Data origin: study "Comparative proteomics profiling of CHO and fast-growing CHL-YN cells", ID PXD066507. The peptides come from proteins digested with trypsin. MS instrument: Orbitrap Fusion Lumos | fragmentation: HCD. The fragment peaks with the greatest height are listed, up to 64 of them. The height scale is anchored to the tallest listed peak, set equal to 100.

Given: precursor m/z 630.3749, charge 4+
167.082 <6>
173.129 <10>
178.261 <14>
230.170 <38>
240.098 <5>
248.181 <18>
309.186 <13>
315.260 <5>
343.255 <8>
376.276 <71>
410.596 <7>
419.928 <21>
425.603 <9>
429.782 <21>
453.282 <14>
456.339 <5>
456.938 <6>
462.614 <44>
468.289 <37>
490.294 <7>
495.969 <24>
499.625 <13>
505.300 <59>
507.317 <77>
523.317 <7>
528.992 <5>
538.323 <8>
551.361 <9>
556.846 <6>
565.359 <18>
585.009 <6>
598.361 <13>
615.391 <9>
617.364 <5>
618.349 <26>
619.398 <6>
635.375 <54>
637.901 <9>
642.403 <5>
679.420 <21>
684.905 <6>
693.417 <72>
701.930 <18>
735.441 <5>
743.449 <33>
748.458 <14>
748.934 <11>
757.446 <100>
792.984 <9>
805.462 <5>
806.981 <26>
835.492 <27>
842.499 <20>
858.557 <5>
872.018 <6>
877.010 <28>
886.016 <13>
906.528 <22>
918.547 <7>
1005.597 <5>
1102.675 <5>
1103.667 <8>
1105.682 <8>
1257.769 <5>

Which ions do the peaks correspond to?
- 376.276: y1
- 507.317: y2
- 635.375: y3
- 748.458: y4
- 835.492: y5
- 906.528: y6
- 1005.597: y7
- 858.557: b3
- 429.782: b3++
- 565.359: b6++
- 1257.769: b7
- 419.928: b7+++
- 693.417: b8++
- 462.614: b8+++
- 757.446: b9++
- 505.300: b9+++
- 806.981: b10++
- 538.323: b10+++
- 842.499: b11++
- 886.016: b12++
- 490.294: y2-NH3
- 617.364: y3-H2O
- 618.349: y3-NH3
- 556.846: b6-NH3++
- 684.905: b8-NH3++
- 748.934: b9-NH3++
- 877.010: b12-H2O++
- 230.170: cleaved tag

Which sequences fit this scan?
[TMT6plex]-RK[TMT6plex]DSAIQQQVASLQMK[TMT6plex]
How sure: 0.99
Close rivals: n/a

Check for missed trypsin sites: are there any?
2 skipped, after R1 and K2.

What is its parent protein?
Cytoplasmic dynein 1 heavy chain 1 (Dync1h1, A0A8C2QIZ6), residues 1231 to 1246; it is shared, with other genes numbering 2.

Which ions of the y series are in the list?
y1, y2, y3, y4, y5, y6 and y7.